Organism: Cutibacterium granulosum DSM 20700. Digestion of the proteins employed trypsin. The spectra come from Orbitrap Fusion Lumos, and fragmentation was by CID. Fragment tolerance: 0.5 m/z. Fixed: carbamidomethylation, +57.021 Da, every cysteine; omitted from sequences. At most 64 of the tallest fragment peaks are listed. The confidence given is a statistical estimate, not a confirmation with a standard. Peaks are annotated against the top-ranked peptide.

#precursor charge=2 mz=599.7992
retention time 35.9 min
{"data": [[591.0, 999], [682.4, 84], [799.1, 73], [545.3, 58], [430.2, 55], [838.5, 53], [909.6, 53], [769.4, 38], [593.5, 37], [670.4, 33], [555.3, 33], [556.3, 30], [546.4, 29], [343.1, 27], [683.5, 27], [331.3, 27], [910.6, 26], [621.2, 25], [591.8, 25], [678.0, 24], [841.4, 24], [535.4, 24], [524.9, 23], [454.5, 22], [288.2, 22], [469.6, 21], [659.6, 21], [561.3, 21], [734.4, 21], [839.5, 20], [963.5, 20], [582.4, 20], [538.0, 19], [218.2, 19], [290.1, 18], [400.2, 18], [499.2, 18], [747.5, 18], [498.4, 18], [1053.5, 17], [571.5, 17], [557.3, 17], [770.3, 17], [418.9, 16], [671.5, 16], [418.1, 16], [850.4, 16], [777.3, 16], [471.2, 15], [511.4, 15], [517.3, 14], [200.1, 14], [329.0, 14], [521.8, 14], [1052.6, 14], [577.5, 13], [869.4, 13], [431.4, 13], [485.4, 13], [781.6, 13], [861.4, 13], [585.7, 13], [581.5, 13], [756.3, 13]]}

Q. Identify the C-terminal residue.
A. Lysine, K.

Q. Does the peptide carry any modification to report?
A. Nope.

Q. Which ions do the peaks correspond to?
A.
331.3 y3
430.2 y4
545.3 y5
682.4 y6
838.5 y8
909.6 y9
535.4 y10^2
769.4 b7
343.1 b3-18
963.5 b9-18
591.0 parent-18^2
431.4 y4+i
683.5 y6+i
770.3 b7+i
839.5 y8+i
910.6 y9+i

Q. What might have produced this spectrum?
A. ECAGVHDVLAK
How sure: confident, 99%

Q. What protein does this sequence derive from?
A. Small ribosomal subunit protein uS5 (rpsE, U1ETP5), residues 137 to 147.

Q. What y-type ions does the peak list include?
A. y3, y4, y5, y6, y8, y9 and y10.

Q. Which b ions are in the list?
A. b7.